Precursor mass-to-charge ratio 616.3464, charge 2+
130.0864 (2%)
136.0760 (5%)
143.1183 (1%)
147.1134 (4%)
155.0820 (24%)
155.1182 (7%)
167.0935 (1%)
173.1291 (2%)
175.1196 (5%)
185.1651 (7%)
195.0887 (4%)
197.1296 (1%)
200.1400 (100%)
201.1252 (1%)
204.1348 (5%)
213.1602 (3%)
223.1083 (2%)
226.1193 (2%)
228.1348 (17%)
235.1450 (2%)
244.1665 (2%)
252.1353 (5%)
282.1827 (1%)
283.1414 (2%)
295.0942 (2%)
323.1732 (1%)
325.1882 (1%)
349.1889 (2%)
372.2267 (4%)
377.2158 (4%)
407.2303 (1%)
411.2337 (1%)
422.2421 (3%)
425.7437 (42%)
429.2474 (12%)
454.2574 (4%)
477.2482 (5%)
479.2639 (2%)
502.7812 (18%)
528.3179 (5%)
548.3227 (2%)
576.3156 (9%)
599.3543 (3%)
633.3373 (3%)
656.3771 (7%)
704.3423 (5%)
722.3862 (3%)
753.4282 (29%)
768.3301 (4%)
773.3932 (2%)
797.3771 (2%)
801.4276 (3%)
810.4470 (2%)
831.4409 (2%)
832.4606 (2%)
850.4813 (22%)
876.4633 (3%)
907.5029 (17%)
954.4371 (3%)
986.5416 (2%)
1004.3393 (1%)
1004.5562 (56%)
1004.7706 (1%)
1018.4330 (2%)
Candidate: [Carbamidomethyl]-GLPGPPGAVGPAGK (fair, 70%)
Measured neutral mass: 1230.678 Da
Fragment annotation:
130.0864	y1-NH3
147.1134	y1
155.0820	internal PG
200.1400	a2
204.1348	y2
226.1193	internal PGA
228.1348	b2
252.1353	internal PGP
283.1414	internal GPAG
323.1732	internal PPGA
325.1882	b3
349.1889	internal PGPP
372.2267	y4
377.2158	y9^2
422.2421	internal PPGAV
425.7437	y10^2
429.2474	y5
454.2574	y11^2
477.2482	internal PGPPGA
479.2639	b5
502.7812	y12^2
528.3179	y6
548.3227	a6
576.3156	b6
599.3543	y7
633.3373	b7
656.3771	y8
753.4282	y9
850.4813	y10
907.5029	y11
1004.5562	y12

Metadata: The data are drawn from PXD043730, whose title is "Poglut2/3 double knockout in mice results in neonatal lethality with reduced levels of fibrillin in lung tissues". Sample source (organism): Mus musculus. For digestion, trypsin was used. Instrument: Q Exactive (fragmentation by HCD).